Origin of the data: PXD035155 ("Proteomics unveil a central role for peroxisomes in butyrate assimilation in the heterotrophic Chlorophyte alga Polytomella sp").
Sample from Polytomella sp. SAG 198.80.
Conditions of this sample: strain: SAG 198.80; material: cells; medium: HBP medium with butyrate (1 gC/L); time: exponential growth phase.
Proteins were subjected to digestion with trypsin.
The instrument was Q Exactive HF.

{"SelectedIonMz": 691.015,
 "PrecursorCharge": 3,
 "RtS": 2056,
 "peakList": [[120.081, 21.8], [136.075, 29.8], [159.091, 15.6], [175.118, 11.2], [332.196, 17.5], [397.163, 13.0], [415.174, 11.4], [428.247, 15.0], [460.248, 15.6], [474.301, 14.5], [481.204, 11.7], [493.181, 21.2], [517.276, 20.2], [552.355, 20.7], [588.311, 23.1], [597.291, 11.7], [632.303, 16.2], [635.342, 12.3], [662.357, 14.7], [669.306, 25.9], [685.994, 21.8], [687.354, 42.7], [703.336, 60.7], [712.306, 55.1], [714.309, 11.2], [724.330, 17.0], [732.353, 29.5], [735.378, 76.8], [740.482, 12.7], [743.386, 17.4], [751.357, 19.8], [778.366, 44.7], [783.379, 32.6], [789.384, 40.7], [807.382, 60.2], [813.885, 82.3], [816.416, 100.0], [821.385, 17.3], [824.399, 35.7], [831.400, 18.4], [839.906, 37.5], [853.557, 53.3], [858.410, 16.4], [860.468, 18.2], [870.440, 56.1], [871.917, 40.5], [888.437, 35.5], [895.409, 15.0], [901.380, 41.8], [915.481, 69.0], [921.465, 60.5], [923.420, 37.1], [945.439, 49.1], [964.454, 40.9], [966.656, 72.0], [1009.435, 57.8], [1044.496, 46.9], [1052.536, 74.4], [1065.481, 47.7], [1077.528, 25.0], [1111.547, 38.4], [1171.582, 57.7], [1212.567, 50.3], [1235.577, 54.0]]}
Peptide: IAFIAGGSAAC(cam)HVLAGDVEGR
Probability: 99%
Mods: carbamidomethylation on C11 | Bonds covered: 11 of 20 | Measured neutral mass: 2070.023 Da | Order not fixed by the main ion series: I1-F3, G6-A10, G16-D17, V18-G20
Interpreted peaks: 120.08 = imm(F), 175.12 = y1, 332.20 = b3, 397.16 = int C(cam)HV, 460.25 = y4, 632.30 = y6, 669.31 = y13-NH3²⁺, 703.34 = y7, 778.37 = y16²⁺, 813.89 = y17²⁺, 816.42 = y8, 870.44 = y18²⁺, 915.48 = y9, 1052.54 = y10, 1212.57 = y11